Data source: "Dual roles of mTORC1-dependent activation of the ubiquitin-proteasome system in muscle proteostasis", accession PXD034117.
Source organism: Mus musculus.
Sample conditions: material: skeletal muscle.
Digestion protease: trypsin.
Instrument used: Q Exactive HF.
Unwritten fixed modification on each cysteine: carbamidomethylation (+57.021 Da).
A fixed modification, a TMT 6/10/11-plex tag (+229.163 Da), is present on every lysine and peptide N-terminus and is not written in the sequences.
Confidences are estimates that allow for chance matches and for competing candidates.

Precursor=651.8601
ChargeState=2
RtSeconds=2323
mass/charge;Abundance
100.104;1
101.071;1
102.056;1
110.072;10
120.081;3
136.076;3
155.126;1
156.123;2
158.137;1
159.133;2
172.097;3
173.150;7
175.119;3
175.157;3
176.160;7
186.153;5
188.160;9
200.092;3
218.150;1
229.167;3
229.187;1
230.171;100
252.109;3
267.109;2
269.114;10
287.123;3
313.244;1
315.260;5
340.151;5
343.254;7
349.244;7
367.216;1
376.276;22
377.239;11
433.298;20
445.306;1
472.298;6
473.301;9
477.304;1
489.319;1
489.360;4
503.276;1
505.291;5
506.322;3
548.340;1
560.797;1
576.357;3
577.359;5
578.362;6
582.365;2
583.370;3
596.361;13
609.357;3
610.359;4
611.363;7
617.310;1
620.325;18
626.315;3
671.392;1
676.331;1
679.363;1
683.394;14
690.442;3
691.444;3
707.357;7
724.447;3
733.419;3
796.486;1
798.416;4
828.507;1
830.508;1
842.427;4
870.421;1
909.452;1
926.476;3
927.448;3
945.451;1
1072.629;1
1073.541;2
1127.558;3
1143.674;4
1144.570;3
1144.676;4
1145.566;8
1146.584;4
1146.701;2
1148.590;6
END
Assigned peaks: y1 +K 376.276 | y2 +G 433.298 | y3 +Y 596.361 | y4 +S 683.394 | y5 +D 798.416 | y6 +Q 926.476 | b1 +F 377.239 | b3 +QD 620.325 | b4 +S 707.357 | b5 +Y 870.421 | b6 +G 927.448 | y6-NH3 909.452 | a1 349.244 | a2 477.304 | a4 679.363 | a5 842.427 | imm. Q 101.071 | imm. F 120.081 | imm. Y 136.076 | tag ion 230.171
What it could be:
* FQDSYGK, very strong
Formula: C54[13C]8H93N11[15N]2O17
Intensity explained: 51%
Bond coverage: 6 of 6
Protein match: Xin actin-binding repeat-containing protein 2 (Xirp2, Q4U4S6)
Protein's organism: Mus musculus
Order not fixed by the main ion series: none